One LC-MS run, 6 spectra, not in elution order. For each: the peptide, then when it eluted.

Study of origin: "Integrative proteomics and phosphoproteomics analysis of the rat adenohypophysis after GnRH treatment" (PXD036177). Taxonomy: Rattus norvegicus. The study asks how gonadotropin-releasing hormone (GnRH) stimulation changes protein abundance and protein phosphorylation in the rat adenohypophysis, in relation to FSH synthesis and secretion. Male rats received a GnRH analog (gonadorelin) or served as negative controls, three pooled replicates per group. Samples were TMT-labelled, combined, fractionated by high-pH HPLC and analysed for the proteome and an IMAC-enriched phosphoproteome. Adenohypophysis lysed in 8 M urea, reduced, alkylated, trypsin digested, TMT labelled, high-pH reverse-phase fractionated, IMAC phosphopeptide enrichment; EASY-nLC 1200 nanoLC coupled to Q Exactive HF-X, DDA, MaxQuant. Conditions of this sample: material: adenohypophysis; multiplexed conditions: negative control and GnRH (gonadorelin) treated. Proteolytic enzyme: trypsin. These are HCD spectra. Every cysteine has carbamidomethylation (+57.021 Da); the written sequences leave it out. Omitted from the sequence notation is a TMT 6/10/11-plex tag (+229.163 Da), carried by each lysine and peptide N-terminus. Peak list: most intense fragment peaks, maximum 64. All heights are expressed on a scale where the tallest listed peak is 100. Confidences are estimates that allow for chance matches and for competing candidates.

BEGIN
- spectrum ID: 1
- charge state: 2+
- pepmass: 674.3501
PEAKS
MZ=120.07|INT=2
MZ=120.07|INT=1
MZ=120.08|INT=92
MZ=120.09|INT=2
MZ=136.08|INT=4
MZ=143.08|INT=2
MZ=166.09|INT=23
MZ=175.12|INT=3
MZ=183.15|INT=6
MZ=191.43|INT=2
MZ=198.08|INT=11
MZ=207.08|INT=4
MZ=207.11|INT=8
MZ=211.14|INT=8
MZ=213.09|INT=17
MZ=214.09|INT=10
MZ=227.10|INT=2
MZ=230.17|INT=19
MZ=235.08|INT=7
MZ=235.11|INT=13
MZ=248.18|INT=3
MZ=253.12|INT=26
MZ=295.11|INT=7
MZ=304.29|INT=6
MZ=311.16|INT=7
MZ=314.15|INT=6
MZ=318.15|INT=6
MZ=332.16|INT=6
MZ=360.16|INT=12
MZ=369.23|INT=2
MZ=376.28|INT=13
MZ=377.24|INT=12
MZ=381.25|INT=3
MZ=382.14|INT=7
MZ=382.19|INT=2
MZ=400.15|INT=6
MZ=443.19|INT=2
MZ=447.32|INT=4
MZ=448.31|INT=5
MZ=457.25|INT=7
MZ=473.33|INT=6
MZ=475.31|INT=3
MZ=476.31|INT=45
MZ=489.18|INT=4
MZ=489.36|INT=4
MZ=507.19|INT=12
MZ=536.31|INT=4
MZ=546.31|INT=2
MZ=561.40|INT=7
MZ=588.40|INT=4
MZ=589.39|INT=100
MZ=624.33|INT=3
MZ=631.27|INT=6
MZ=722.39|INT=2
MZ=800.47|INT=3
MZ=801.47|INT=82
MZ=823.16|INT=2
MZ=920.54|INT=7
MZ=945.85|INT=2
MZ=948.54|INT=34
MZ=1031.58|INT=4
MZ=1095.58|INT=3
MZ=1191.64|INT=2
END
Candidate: FVIPDFM[Oxidation]SF
Conf.: confident, 99%
Peak labels: 166.09 is y1, 253.12 is y2, 400.15 is y3, 377.24 is b1, 476.31 is b2, 589.39 is b3, 801.47 is b5, 948.54 is b6, 1095.58 is b7, 235.11 is y2-H2O, 382.14 is y3-H2O, 1031.58 is b7-CH4SO, 448.31 is a2, 561.40 is a3, 920.54 is a6, 183.15 is internal IP-CO, 207.08 is internal M[Oxidation]S-CO, 211.14 is internal IP, 213.09 is internal PD, 235.08 is internal M[Oxidation]S, 295.11 is internal FM[Oxidation], 360.16 is internal PDF, 507.19 is internal PDFM[Oxidation], 120.08 is imm F, 230.17 is whole tag
RT: 56.8 min

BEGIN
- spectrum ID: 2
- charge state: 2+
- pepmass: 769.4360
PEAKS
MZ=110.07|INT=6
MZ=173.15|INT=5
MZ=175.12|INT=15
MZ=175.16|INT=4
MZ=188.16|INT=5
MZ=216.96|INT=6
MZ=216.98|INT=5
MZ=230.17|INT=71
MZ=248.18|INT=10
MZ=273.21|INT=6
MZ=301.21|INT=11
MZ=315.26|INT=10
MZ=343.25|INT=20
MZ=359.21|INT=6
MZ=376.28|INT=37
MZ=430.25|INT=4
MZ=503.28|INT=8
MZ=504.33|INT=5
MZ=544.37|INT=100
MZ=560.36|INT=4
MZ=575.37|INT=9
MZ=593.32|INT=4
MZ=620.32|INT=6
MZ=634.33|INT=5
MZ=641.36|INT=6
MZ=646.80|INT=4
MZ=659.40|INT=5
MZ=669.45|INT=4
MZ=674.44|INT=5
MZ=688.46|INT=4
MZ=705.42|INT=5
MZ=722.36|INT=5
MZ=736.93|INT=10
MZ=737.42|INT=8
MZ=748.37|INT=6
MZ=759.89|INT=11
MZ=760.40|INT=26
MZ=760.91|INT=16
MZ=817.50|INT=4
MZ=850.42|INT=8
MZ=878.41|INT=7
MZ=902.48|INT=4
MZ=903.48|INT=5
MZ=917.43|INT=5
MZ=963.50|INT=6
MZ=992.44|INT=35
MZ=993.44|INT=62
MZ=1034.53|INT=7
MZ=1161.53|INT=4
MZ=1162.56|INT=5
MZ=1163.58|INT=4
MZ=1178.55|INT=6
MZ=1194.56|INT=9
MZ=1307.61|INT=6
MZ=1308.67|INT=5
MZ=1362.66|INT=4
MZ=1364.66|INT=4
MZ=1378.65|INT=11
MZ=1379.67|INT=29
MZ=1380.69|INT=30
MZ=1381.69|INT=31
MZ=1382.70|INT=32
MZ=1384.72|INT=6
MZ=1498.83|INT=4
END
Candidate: AQ[Deamidated]YEQLAQK
Conf.: confident, 99%
Peak labels: 376.28 is y1, 504.33 is y2, 575.37 is y3, 688.46 is y4, 301.21 is b1, 430.25 is b2, 593.32 is b3, 722.36 is b4, 850.42 is b5, 963.50 is b6, 1034.53 is b7, 273.21 is a1, 230.17 is whole tag
RT: 30.2 min

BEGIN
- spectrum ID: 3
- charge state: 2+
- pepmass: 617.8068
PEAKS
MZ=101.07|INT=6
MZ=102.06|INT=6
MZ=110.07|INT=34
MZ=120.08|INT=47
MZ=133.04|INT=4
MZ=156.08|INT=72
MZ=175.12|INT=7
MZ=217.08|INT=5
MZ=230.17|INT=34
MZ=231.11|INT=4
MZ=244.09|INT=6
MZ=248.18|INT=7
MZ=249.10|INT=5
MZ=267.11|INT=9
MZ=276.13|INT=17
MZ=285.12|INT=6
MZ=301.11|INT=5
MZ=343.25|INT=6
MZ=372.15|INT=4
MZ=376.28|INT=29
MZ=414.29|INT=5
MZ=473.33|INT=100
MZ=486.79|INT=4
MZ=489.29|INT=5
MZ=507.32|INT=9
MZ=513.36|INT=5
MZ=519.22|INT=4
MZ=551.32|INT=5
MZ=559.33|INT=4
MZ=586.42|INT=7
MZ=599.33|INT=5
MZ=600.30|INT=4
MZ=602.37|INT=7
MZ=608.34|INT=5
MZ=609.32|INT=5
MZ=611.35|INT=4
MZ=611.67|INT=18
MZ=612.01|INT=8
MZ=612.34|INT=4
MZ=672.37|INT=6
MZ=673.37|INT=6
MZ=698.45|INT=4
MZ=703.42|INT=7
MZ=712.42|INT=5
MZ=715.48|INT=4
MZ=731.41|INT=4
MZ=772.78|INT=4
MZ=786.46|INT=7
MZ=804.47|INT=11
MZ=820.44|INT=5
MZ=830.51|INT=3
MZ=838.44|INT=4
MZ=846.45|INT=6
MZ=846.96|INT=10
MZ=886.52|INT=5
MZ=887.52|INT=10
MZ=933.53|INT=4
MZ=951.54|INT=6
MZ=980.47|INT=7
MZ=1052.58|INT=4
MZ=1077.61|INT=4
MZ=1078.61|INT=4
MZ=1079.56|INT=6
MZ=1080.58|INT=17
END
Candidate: TVENFCVH
Conf.: confident, 98%
Peak labels: 156.08 is y1, 559.33 is b3, 673.37 is b4, 820.44 is b5, 980.47 is b6, 102.06 is imm E, 110.07 is imm H, 120.08 is imm F, 133.04 is imm C(cam), 230.17 is whole tag
RT: 28.2 min

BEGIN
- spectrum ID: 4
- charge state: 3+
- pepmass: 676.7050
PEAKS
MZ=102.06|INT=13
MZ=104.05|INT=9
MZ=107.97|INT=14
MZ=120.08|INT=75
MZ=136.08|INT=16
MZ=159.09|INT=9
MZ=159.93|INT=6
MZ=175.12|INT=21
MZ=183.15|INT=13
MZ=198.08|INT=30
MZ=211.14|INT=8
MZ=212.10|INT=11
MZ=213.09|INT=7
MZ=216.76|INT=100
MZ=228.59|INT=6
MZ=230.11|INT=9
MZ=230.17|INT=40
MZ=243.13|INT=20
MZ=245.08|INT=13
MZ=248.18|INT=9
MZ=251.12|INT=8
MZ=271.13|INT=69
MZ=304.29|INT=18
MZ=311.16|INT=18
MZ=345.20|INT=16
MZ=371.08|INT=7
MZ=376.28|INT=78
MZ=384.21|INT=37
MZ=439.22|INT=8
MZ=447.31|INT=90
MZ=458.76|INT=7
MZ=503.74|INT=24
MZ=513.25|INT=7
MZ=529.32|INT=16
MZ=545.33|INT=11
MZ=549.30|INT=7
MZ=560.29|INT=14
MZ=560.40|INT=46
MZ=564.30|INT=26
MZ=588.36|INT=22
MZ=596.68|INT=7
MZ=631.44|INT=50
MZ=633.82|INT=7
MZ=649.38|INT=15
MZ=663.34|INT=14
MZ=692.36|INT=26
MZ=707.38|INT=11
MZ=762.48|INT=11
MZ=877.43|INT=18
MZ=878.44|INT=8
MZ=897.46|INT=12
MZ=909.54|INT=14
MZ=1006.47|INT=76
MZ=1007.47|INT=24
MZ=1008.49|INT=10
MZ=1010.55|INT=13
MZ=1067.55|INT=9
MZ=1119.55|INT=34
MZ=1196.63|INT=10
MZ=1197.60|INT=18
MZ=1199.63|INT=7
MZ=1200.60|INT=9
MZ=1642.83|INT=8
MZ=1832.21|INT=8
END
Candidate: TAM[Oxidation]NVN[Deamidated]EIFMAIAK
Conf.: probable, 95%
Peak labels: 376.28 is y1, 447.31 is y2, 560.40 is y3, 631.44 is y4, 762.48 is y5, 909.54 is y6, 663.34 is b4, 877.43 is b6, 1006.47 is b7, 1119.55 is b8, 102.06 is imm E, 104.05 is imm M, 120.08 is imm F, 230.17 is whole tag
RT: 54.9 min

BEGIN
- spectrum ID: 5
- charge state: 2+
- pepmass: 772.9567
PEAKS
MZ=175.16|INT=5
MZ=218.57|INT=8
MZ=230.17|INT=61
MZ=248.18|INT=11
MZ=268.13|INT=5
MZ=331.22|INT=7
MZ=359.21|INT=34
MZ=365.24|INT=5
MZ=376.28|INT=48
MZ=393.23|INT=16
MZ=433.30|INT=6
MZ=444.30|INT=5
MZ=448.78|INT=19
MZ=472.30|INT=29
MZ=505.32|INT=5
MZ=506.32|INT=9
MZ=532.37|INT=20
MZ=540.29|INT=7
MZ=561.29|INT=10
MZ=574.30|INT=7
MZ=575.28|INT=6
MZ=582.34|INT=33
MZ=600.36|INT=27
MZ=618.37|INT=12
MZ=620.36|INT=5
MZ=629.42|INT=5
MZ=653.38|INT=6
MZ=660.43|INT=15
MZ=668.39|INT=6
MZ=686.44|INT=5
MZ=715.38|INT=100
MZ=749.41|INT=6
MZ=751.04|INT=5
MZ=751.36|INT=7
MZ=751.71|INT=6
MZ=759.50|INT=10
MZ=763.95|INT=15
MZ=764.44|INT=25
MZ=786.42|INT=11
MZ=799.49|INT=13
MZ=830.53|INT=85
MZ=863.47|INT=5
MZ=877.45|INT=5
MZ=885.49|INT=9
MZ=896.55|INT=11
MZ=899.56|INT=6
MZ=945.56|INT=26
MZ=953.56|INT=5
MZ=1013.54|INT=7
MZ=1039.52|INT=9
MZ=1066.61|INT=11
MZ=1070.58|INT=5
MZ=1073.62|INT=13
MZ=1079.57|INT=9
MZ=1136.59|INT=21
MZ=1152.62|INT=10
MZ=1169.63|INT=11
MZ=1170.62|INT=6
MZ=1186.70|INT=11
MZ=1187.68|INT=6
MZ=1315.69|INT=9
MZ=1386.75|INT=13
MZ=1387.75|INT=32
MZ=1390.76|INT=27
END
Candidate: EIQN[Deamidated]AVQGVK
Conf.: confident, 99%
Peak labels: 376.28 is y1, 532.37 is y3, 660.43 is y4, 759.50 is y5, 830.53 is y6, 945.56 is y7, 1073.62 is y8, 1186.70 is y9, 359.21 is b1, 472.30 is b2, 600.36 is b3, 715.38 is b4, 786.42 is b5, 885.49 is b6, 1013.54 is b7, 1070.58 is b8, 1169.63 is b9, 1152.62 is b9-NH3, 331.22 is a1, 444.30 is a2, 763.95 is p-H2O 2+, 764.44 is p-NH3 2+, 230.17 is whole tag
RT: 28.2 min

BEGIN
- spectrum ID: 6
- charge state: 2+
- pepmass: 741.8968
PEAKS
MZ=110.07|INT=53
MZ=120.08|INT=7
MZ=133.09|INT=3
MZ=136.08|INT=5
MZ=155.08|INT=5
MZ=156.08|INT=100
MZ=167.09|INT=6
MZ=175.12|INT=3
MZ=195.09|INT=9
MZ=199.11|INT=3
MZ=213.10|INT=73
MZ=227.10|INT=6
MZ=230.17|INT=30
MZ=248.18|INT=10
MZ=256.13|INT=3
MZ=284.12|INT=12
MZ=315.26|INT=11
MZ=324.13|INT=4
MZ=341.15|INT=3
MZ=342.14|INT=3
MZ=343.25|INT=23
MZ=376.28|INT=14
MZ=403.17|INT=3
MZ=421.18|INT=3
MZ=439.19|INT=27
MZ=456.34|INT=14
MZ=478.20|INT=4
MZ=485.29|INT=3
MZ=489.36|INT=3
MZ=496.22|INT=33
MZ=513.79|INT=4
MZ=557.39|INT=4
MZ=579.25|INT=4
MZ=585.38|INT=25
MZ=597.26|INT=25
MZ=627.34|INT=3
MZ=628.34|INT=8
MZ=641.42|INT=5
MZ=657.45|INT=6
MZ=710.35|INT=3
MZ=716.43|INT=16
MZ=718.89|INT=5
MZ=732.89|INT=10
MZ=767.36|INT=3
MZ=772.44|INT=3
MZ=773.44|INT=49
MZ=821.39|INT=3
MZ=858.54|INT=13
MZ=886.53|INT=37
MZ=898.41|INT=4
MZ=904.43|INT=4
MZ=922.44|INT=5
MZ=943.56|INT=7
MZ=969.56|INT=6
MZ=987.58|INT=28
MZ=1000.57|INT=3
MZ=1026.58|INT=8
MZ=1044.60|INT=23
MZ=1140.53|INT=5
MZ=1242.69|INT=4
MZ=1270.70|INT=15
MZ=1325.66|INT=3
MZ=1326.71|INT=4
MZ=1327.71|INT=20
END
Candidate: ILEMGITGPEGH
Conf.: confident, 99%
Peak labels: 156.08 is y1, 213.10 is y2, 342.14 is y3, 439.19 is y4, 496.22 is y5, 597.26 is y6, 710.35 is y7, 767.36 is y8, 898.41 is y9, 1140.53 is y11, 343.25 is b1, 456.34 is b2, 585.38 is b3, 716.43 is b4, 773.44 is b5, 886.53 is b6, 987.58 is b7, 1044.60 is b8, 1270.70 is b10, 1327.71 is b11, 195.09 is y2-H2O, 324.13 is y3-H2O, 421.18 is y4-H2O, 478.20 is y5-H2O, 579.25 is y6-H2O, 969.56 is b7-H2O, 1026.58 is b8-H2O, 315.26 is a1, 557.39 is a3, 858.54 is a6, 1242.69 is a10, 732.89 is p-H2O 2+, 155.08 is internal GP, 199.11 is internal PE-CO, 227.10 is internal PE, 256.13 is internal TGP, 284.12 is internal GPE, 341.15 is internal GPEG, 110.07 is imm H, 230.17 is whole tag
RT: 46.2 min